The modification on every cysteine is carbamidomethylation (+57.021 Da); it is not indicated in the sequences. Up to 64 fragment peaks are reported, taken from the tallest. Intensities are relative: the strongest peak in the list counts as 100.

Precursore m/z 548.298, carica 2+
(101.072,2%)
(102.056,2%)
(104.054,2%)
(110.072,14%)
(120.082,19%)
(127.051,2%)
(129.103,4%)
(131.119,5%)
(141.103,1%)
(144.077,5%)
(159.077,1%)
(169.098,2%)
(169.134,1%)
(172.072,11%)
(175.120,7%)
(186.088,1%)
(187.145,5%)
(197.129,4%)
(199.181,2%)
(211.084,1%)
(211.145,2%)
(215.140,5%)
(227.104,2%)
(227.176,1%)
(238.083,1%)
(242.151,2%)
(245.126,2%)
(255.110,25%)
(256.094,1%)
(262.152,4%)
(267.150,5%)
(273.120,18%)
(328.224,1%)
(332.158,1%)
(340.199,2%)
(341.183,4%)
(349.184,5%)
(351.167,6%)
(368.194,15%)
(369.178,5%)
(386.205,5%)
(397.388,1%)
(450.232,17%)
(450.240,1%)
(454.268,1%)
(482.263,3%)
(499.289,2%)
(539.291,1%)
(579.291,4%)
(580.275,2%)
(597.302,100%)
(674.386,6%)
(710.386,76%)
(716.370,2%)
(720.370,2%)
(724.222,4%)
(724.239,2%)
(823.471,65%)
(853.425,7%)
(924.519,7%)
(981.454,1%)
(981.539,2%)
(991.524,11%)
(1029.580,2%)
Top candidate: NGTLIFTSSR
Confidence in the match: very high
PTMs: none
Formula: C47H78N14O16
Monoisotopic mass: 1094.5720 Da
Backbone bonds with an ion: 9 of 9
Source protein: Proline-rich protein 14 (PRR14, Q9BWN1)
Measured neutral mass: 1094.581 Da
Stretches of unproven order: none
Marked peaks: 597.30 = y5+ | 710.39 = y6+ | 823.47 = y7+ | 255.11 = b3-H2O+ | 120.08 = imm(F) | 273.12 = b3+ | 450.23 = y4+ | 368.19 = b4-H2O+ | 172.07 = b2+ | 924.52 = y8+ | 175.12 = y1+ | 187.15 = internal-TL-CO | 215.14 = internal-TL | 349.18 = y3+ | 386.21 = b4+ | 144.08 = a2+ | 369.18 = b4-NH3+ | 579.29 = y5-H2O+ | 197.13 = internal-TL-H2O | 262.15 = y2+ | 482.26 = b5-NH3+ | 199.18 = internal-LI-CO | 981.54 = y9+ | 245.13 = a3+ | 580.28 = y5-NH3+ | 499.29 = b5+ | 256.09 = b3-NH3+ | 539.29 = precursor-H2O++ | 328.22 = internal-TLI | 227.18 = internal-LI | 332.16 = y3-NH3+ | 159.08 = internal-GT

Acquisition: Source species: Homo sapiens. Sample conditions: strain: U2OS; material: cells; method: Q Exactive HF; fraction: F3. Proteolysis was carried out with trypsin. Peptides were fragmented with HCD.